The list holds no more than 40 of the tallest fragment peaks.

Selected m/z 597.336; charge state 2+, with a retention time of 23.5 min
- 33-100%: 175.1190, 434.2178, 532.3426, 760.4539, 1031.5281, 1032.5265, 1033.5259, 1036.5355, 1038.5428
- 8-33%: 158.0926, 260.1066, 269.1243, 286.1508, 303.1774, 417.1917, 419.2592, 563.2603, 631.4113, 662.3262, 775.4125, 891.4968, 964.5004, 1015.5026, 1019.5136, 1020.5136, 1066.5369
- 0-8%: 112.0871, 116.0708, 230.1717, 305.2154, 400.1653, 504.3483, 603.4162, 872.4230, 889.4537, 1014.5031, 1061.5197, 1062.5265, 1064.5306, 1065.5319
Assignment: [+304.2071]-NLVEMQR
Certainty: near certain, 99%
Runners-up: none found
Mods: a TMTpro tag on the N-terminus
Chemical formula: C44[13C]7H89N13[15N]2O15S
Calculated monoisotopic mass: 1192.6559 Da
Explained intensity: 38%
Bond coverage: 6 of 6
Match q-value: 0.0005
Protein match: WD repeat and coiled-coil-containing protein (WDCP, Q9H6R7)
Species: Homo sapiens
Marked peaks: 175.1190 is y1 | 303.1774 is y2 | 434.2178 is y3 | 563.2603 is y4 | 662.3262 is y5 | 775.4125 is y6 | 419.2592 is b1 | 532.3426 is b2 | 631.4113 is b3 | 760.4539 is b4 | 891.4968 is b5 | 158.0926 is y1-NH3 | 286.1508 is y2-NH3 | 417.1917 is y3-NH3 | 504.3483 is a2 | 603.4162 is a3 | 112.0871 is Imm-R-NH3 | 305.2154 is intact tag

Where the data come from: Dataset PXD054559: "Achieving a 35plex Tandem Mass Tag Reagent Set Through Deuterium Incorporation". Species of origin: Homo sapiens. The sample: material: cells. The digest was prepared with trypsin. MS/MS fragmentation: HCD.